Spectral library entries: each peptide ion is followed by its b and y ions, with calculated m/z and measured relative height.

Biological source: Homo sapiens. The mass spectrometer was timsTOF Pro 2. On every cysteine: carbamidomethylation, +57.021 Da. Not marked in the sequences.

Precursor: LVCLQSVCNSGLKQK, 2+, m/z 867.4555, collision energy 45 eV
	(373.190,100%) "b3"
	(486.274,66%) "b4"
	(573.372,71%) "y5"
	(614.333,68%) "b5"
	(774.447,75%) "y7"
	(934.477,93%) "y8"
	(1033.546,76%) "y9"
	(1120.578,16%) "y10"
	(1161.539,54%) "b10"
	(1218.561,75%) "b11"
	(1248.636,57%) "y11"

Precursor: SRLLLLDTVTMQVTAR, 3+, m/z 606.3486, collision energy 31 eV
	(353.189,40%) "y6 2+"
	(403.713,85%) "y7 2+"
	(446.272,45%) "y4"
	(456.779,32%) "b8 2+"
	(556.837,32%) "b10 2+"
	(574.331,83%) "y5"
	(583.393,79%) "b5"
	(686.387,42%) "b12 2+"
	(696.477,52%) "b6"
	(705.371,100%) "y6"
	(806.419,63%) "y7"
	(811.504,46%) "b7"
	(905.487,40%) "y8"
	(912.551,26%) "b8"
	(1006.535,66%) "y9"
	(1011.620,41%) "b9"
	(1112.667,32%) "b10"
	(1121.562,37%) "y10"

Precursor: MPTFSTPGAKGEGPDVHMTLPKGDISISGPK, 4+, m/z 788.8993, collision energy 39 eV
	(330.148,55%) "b3"
	(388.219,80%) "y4"
	(564.249,64%) "b5"
	(588.335,76%) "y6"
	(606.353,72%) "y12 2+"
	(665.296,67%) "b6"
	(701.419,67%) "y7"
	(790.927,19%) "y15 2+"
	(816.446,46%) "y8"
	(855.401,61%) "b17 2+"
	(873.468,100%) "y9"
	(890.408,68%) "b9"
	(975.012,49%) "y19 2+"
	(1001.563,94%) "y10"
	(1027.987,52%) "b20 2+"
	(1068.044,55%) "y21 2+"
	(1098.615,53%) "y11"
	(1211.699,52%) "y12"
	(1244.647,37%) "y25 2+"
	(1261.588,46%) "b13"
	(1312.747,41%) "y13"
	(1580.846,22%) "y15"

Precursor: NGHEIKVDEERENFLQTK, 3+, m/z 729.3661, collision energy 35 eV
	(438.173,41%) "b4"
	(582.804,100%) "y9 2+"
	(636.372,25%) "y5"
	(647.325,76%) "y10 2+"
	(704.839,84%) "y11 2+"
	(750.414,41%) "y6"
	(775.863,49%) "b13 2+"
	(818.420,78%) "y13 2+"
	(874.963,57%) "y14 2+"
	(905.940,75%) "b15 2+"
	(939.484,63%) "y15 2+"
	(969.969,63%) "b16 2+"
	(1022.490,51%) "b9"

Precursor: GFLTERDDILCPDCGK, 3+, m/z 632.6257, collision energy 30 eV
	(288.626,43%) "y5 2+"
	(364.165,25%) "y3"
	(368.641,54%) "y6 2+"
	(425.183,48%) "y7 2+"
	(467.717,38%) "b8 2+"
	(479.192,22%) "y4"
	(524.259,40%) "b9 2+"
	(576.245,100%) "y5"
	(660.816,43%) "b11 2+"
	(674.803,40%) "y11 2+"
	(736.275,98%) "y6"
	(739.324,44%) "y12 2+"
	(789.848,73%) "y13 2+"
	(819.400,26%) "b7"
	(846.390,45%) "y14 2+"
	(846.871,50%) "b14 2+"
	(849.359,28%) "y7"
	(934.427,25%) "b8"
	(1047.510,14%) "b9"
	(1160.595,26%) "b10"

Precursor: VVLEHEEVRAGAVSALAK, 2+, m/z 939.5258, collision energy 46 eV
	(489.303,32%) "y5"
	(578.330,100%) "b5"
	(588.372,52%) "y6"
	(707.372,46%) "b6"
	(836.415,48%) "b7"
	(935.483,24%) "b8"
	(943.568,17%) "y10"
	(1091.584,34%) "b9"
	(1171.679,19%) "y12"
	(1300.722,14%) "y13"
	(1389.749,48%) "b13"
	(1476.781,49%) "b14"
	(1547.818,44%) "b15"